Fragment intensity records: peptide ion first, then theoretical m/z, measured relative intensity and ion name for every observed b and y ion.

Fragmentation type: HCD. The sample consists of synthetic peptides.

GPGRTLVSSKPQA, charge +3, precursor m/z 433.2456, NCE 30
(155.081, 5) = b2
(218.114, 4) = y2
(291.672, 17) = b6++
(309.166, 2) = y6++
(315.166, 100) = y3
(341.206, 4) = b7++
(368.204, 16) = b4
(443.261, 13) = y4
(469.252, 8) = b5
(530.293, 16) = y5
(572.328, 47) = y11++
(582.336, 66) = b6
(617.325, 87) = y6
(681.404, 13) = b7
(716.394, 15) = y7
(829.478, 11) = y8

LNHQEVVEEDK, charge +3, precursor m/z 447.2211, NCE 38
(147.113, 51) = y1
(228.134, 3) = b2
(247.130, 3) = b4++
(262.140, 100) = y2
(311.651, 7) = b5++
(365.193, 43) = b3
(391.182, 29) = y3
(475.241, 3) = b8++
(493.252, 30) = b4
(520.225, 53) = y4
(556.765, 3) = y9++
(619.293, 49) = y5
(622.294, 51) = b5
(718.362, 7) = y6
(721.363, 11) = b6
(847.404, 3) = y7
(975.463, 3) = y8

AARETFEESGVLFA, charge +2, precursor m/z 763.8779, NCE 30
(237.123, 72) = y2
(299.183, 3) = b3
(350.207, 11) = y3
(403.196, 2) = b7++
(428.225, 2) = b4
(467.717, 5) = b8++
(511.233, 5) = b9++
(529.273, 5) = b5
(539.744, 25) = b10++
(589.278, 17) = b11++
(645.820, 5) = b12++
(676.341, 7) = b6
(805.384, 13) = b7
(934.427, 14) = b8
(1021.458, 6) = b9
(1078.480, 71) = b10
(1177.548, 100) = b11
(1290.632, 69) = b12

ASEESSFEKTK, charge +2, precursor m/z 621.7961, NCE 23
(147.113, 12) = y1
(159.076, 16) = b2
(248.160, 32) = y2
(288.119, 13) = b3
(376.255, 27) = y3
(417.162, 31) = b4
(478.240, 17) = y8++
(505.298, 11) = y4
(542.761, 100) = y9++
(586.278, 82) = y10++
(652.366, 18) = y5
(739.398, 38) = y6
(826.430, 77) = y7
(867.337, 16) = b8
(955.473, 58) = y8
(995.432, 13) = b9
(1084.516, 29) = y9
(1096.479, 20) = b10

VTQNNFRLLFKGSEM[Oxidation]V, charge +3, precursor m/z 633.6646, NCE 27
(118.086, 7) = y1
(201.123, 43) = b2
(265.122, 8) = y2
(394.164, 2) = y3
(430.722, 3) = b7++
(443.225, 1) = b4
(487.264, 4) = b8++
(538.218, 5) = y5
(543.806, 2) = b9++
(557.268, 1) = b5
(598.329, 4) = y10++
(666.313, 5) = y6
(671.863, 6) = y11++
(728.884, 8) = y12++
(785.906, 47) = y13++
(813.381, 12) = y7
(817.936, 25) = b14++
(849.935, 100) = y14++
(860.437, 3) = b7
(891.454, 14) = b15++
(900.459, 78) = y15++
(926.465, 2) = y8
(973.521, 2) = b8
(1039.549, 2) = y9
(1086.605, 2) = b9
(1233.674, 2) = b10

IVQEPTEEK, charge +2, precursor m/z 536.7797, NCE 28
(147.113, 6) = y1
(213.160, 39) = b2
(276.155, 8) = y2
(302.153, 13) = y5++
(341.218, 12) = b3
(405.198, 3) = y3
(430.703, 13) = y7++
(470.261, 5) = b4
(480.238, 11) = y8++
(506.246, 3) = y4
(603.298, 64) = y5
(732.341, 38) = y6
(860.400, 100) = y7
(926.447, 1) = b8
(959.468, 24) = y8

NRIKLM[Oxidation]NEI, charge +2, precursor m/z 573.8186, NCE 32
(132.102, 13) = y1
(271.151, 44) = b2
(375.187, 13) = y3
(384.235, 51) = b3
(386.729, 55) = b6++
(443.750, 31) = b7++
(508.271, 100) = b8++
(512.330, 69) = b4
(522.223, 11) = y4
(625.414, 72) = b5
(772.450, 57) = b6
(876.486, 11) = y7
(886.493, 13) = b7

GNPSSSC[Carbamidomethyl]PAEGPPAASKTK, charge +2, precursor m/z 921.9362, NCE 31
(147.113, 2) = y1
(172.072, 7) = b2
(248.160, 11) = y2
(269.124, 4) = b3
(356.156, 9) = b4
(376.255, 5) = y3
(443.188, 3) = b5
(463.287, 13) = y4
(530.221, 6) = b6
(534.325, 11) = y5
(577.314, 7) = y12++
(657.330, 6) = y13++
(690.251, 15) = b7
(700.846, 5) = y14++
(702.414, 6) = y7
(744.362, 6) = y15++
(787.878, 3) = y16++
(799.467, 29) = y8
(836.404, 100) = y17++
(856.489, 53) = y9
(985.531, 12) = y10
(1044.405, 1) = b11
(1056.568, 5) = y11
(1153.621, 74) = y12
(1313.652, 13) = y13
(1400.684, 10) = y14
(1574.748, 2) = y16

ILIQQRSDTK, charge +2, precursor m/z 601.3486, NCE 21
(147.113, 8) = y1
(227.175, 17) = b2
(248.160, 100) = y2
(340.259, 4) = b3
(431.723, 4) = y7++
(450.219, 3) = y4
(468.318, 2) = b4
(488.265, 31) = y8++
(528.296, 3) = b9++
(544.807, 14) = y9++
(606.321, 3) = y5
(734.379, 4) = y6
(752.478, 3) = b6
(839.510, 2) = b7
(862.438, 12) = y7
(954.537, 84) = b8
(975.522, 12) = y8
(1055.584, 8) = b9

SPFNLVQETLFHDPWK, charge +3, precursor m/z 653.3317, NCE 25
(147.113, 13) = y1
(185.092, 38) = b2
(332.160, 17) = b3
(333.192, 4) = y2
(341.669, 8) = y5++
(415.203, 11) = y6++
(430.245, 99) = y3
(446.203, 14) = b4
(471.745, 6) = y7++
(522.269, 12) = y8++
(545.272, 12) = y4
(559.287, 22) = b5
(586.790, 4) = y9++
(650.820, 31) = y10++
(658.356, 15) = b6
(682.331, 22) = y5
(700.354, 75) = y11++
(707.362, 3) = b12++
(756.896, 41) = y12++
(764.875, 77) = b13++
(786.414, 6) = b7
(813.402, 2) = b14++
(813.917, 74) = y13++
(829.399, 27) = y6
(887.452, 100) = y14++
(906.441, 4) = b15++
(915.457, 7) = b8
(935.978, 7) = y15++
(942.483, 12) = y7
(1016.505, 9) = b9
(1043.531, 9) = y8
(1129.589, 4) = b10
(1172.573, 9) = y9
(1276.657, 2) = b11
(1300.632, 6) = y10
(1399.700, 3) = y11

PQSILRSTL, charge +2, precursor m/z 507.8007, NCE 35
(132.102, 7) = y1
(226.119, 28) = b2
(233.150, 2) = y2
(313.151, 7) = b3
(348.214, 1) = b6++
(426.235, 1) = b4
(442.253, 3) = b8++
(476.283, 9) = y4
(589.367, 15) = y5
(702.451, 13) = y6
(789.483, 100) = y7
(883.500, 2) = b8
(917.541, 45) = y8